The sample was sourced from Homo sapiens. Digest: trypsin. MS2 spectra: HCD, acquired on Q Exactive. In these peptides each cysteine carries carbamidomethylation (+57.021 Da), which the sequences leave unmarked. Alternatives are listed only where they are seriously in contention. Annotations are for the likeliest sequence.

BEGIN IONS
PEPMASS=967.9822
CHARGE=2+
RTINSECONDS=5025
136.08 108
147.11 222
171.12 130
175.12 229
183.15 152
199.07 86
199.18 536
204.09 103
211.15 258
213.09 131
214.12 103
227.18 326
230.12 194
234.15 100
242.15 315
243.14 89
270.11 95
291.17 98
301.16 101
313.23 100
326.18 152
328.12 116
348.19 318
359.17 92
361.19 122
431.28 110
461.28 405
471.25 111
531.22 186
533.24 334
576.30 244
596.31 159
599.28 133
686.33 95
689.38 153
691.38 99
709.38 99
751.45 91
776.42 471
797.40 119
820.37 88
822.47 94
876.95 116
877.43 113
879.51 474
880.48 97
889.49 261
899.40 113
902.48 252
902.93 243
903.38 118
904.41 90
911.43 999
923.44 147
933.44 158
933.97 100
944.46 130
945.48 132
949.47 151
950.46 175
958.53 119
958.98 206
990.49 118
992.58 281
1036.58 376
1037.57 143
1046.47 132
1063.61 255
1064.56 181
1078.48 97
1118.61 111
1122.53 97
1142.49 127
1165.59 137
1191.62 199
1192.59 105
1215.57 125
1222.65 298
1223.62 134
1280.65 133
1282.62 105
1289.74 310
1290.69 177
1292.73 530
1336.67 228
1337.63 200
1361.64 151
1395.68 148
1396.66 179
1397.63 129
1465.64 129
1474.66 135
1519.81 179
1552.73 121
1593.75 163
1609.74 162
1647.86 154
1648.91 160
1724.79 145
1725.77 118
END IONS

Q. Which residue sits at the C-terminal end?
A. K, lysine.

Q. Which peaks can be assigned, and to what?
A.
147.11 y1 +K
234.15 y2 +S
291.17 y3 +G
348.19 y4 +G
461.28 y5 +L
576.30 y6 +D
689.38 y7 +L
776.42 y8 +S
889.49 y9 +L
1036.58 y10 +F
1165.59 y11 +E
1222.65 y12 +G
1336.67 y13 +N
1552.73 y15 +SE
1609.74 y16 +G
1724.79 y17 +D
911.43 y18 2+ +P
211.15 b2 +IP
326.18 b3 +D
1046.47 b10
1474.66 b14
902.93 y18-NH3 2+
1142.49 b11-NH3
183.15 a2
958.98 parent-H2O 2+
270.11 internal PDG

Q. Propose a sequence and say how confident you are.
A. IPDGSENGEFLSLDLGGSK
ID confidence: 99%

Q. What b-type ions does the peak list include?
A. b2, b3, b10 and b14.

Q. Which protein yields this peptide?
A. Hexokinase HKDC1 (HKDC1, Q2TB90), residues 71 to 89.

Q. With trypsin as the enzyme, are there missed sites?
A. No site was missed.